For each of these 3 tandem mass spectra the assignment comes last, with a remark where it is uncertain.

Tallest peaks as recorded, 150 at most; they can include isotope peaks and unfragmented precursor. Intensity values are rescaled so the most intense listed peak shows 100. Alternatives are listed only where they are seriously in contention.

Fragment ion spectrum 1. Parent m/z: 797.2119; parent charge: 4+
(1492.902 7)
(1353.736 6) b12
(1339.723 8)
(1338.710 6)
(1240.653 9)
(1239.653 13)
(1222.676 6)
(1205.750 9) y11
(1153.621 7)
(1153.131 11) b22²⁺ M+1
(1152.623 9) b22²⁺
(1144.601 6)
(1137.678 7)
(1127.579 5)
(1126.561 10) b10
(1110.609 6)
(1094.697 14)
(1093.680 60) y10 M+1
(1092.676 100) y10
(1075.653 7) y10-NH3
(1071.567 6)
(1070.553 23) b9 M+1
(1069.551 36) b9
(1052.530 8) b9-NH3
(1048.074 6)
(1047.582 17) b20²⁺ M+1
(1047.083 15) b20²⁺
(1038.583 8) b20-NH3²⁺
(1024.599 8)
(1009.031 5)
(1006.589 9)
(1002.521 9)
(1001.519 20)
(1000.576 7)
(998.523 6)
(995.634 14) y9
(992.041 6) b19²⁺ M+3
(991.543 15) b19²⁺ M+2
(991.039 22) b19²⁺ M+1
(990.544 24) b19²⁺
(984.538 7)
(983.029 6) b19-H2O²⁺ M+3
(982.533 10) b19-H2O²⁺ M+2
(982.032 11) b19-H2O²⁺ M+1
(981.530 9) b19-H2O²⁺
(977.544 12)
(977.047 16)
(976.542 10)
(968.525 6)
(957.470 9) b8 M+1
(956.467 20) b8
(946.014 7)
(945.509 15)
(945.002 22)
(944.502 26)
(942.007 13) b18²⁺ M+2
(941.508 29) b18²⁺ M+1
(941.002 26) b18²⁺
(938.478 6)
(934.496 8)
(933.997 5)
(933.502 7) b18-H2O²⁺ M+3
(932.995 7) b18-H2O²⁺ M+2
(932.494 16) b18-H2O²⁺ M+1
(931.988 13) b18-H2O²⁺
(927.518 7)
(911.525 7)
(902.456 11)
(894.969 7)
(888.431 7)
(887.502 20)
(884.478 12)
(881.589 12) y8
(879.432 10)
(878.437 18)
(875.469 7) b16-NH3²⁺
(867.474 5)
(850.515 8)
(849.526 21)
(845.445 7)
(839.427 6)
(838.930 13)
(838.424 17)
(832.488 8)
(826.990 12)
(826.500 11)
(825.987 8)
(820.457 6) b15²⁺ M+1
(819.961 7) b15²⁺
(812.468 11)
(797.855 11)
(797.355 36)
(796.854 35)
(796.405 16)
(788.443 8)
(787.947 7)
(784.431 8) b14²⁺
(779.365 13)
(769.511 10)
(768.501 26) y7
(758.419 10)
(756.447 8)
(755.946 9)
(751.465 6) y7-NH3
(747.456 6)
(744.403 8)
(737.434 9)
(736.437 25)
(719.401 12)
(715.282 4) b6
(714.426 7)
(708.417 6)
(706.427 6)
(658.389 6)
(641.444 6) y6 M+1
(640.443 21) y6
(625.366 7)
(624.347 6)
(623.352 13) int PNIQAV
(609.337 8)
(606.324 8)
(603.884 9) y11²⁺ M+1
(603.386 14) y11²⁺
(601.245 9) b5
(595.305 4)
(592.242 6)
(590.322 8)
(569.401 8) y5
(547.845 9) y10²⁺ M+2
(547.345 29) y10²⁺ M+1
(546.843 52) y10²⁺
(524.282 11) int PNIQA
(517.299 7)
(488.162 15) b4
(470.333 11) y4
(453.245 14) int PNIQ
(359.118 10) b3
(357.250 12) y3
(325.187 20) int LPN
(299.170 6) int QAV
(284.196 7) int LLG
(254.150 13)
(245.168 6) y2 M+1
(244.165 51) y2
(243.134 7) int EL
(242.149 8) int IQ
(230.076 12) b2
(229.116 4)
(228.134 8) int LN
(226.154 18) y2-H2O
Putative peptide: NDEELNKLLGKVTIAQGGVLPNIQAVLLPK as its M+1 isotope, probable
Chemical formula: C143H246N38O43
Cleavages seen: 22 of 29
Observed mass: 3184.818 Da (M+1 peak)

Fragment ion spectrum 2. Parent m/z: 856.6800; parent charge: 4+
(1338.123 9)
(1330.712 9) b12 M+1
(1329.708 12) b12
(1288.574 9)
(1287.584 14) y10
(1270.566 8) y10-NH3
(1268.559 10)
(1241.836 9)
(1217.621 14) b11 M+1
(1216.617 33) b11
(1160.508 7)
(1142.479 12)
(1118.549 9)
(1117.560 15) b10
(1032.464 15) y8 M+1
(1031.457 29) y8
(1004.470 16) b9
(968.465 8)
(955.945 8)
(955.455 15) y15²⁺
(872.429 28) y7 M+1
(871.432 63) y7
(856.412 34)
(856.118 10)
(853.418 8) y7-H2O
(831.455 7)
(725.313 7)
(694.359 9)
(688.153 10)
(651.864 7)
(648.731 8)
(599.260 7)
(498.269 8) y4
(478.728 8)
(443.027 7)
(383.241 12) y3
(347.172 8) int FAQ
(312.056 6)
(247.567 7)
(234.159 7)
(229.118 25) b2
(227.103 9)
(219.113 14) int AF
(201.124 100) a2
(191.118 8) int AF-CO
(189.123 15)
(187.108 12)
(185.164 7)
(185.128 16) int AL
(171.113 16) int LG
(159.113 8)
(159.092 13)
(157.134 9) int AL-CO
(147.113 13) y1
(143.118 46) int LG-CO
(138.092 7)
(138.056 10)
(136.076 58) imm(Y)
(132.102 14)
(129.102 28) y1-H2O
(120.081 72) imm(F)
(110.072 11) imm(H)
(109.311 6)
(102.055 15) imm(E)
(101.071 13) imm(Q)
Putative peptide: DLGEENFKALVLIAFAQYLQQC[Carbamidomethyl]PFEDHVK as its M+1 isotope, favoured; else DLGEENFKALVLIAFAQ[Deamidated]YLQQC[Carbamidomethyl]PFEDHVK, outside chance
Observed mass: 3422.691 Da (M+1 peak)

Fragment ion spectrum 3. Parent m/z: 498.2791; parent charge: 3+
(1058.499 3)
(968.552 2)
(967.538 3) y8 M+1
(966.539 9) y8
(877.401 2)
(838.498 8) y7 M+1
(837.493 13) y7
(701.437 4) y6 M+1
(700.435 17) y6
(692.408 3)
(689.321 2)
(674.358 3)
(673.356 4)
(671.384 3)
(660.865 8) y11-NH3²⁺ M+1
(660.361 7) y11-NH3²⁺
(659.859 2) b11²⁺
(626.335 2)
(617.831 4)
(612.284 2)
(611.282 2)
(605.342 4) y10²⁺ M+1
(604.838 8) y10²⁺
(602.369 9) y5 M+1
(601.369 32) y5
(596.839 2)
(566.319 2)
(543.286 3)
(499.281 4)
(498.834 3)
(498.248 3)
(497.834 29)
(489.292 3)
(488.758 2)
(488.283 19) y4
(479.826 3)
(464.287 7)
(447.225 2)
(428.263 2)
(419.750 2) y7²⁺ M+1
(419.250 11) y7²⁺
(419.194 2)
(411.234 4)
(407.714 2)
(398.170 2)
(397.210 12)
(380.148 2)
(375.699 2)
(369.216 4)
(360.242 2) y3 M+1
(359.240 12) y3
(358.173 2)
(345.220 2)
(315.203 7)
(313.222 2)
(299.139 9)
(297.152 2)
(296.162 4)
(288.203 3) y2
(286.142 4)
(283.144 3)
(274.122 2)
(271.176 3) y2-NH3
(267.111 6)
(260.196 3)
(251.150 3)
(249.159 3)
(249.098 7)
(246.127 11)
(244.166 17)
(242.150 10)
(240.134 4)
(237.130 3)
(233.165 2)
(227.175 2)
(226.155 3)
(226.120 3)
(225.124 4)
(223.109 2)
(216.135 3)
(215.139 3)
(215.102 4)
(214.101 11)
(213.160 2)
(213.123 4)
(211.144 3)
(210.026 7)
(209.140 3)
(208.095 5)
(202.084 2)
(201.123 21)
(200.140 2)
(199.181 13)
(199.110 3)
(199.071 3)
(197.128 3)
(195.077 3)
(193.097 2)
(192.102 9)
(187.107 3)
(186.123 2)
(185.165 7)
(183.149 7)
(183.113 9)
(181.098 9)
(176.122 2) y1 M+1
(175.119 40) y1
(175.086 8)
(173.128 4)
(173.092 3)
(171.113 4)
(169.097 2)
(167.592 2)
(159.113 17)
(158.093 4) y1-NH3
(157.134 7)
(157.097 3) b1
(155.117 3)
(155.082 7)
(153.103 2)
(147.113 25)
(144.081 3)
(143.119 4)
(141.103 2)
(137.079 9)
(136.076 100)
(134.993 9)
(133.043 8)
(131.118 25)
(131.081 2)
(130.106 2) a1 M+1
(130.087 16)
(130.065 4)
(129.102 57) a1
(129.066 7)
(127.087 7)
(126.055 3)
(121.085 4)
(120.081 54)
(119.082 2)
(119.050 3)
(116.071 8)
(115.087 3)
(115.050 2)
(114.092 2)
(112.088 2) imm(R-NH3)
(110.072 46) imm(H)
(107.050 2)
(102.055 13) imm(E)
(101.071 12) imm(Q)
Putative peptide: [Carbamyl]-LQNKEHVIEALR, secure
Chemical formula: C64H109N21O20
Cleavages seen: 10 of 11
Observed mass: 1491.815 Da

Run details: The sample was sourced from Homo sapiens. Enzyme used for proteolysis: trypsin. Note that fragmentation was by HCD.